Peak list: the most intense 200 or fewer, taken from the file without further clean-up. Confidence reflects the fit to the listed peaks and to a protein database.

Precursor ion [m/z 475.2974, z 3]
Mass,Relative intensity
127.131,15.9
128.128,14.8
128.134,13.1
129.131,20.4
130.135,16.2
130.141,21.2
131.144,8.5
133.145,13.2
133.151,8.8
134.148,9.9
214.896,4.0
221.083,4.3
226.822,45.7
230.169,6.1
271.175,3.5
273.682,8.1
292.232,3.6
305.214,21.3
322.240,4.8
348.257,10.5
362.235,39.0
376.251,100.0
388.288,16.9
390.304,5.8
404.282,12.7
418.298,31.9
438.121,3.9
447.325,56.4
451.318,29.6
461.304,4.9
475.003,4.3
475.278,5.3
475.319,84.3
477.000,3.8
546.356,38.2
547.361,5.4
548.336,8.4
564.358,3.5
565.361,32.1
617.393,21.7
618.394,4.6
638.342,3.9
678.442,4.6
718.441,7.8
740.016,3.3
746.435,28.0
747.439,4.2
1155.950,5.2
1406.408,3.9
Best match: [TMTpro]-LQAELNK[TMTpro]
Assignment confidence: almost certain, 99%
Competing matches: n/a
Modifications: a TMTpro tag on the N-terminus and a TMTpro tag on K7
Elemental formula: C51[13C]14H112N12[15N]4O18
Theoretical neutral mass: 1422.8692 Da
Share of listed intensity explained: 47%
Backbone bonds with an ion: 6 of 6
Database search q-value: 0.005
Species: Bdellovibrio bacteriovorus
Stretches of unproven order: none
Fragment assignments: 127.131 = reporter ion, 128.128 = reporter ion, 128.134 = reporter ion, 129.131 = reporter ion, 130.135 = reporter ion, 130.141 = reporter ion, 131.144 = reporter ion, 133.145 = reporter ion, 133.151 = reporter ion, 134.148 = reporter ion, 305.214 = intact tag, 390.304 = a1, 418.298 = b1, 451.318 = y1, 546.356 = b2, 547.361 = b2 M+1, 548.336 = y2-NH3, 565.361 = y2, 617.393 = b3, 618.394 = b3 M+1, 678.442 = y3, 718.441 = a4, 746.435 = b4, 747.439 = b4 M+1

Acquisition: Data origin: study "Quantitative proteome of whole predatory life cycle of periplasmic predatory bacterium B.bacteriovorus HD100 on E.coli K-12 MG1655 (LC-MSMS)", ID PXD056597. The sample was sourced from Bdellovibrio bacteriovorus HD100. Recorded for this sample: strain: HD100 and K-12 MG1655; material: cell pellet; genotype: wild type; medium: Ca/HEPES buffer. Enzymatic digestion was performed using trypsin. Acquired on Orbitrap Fusion Lumos.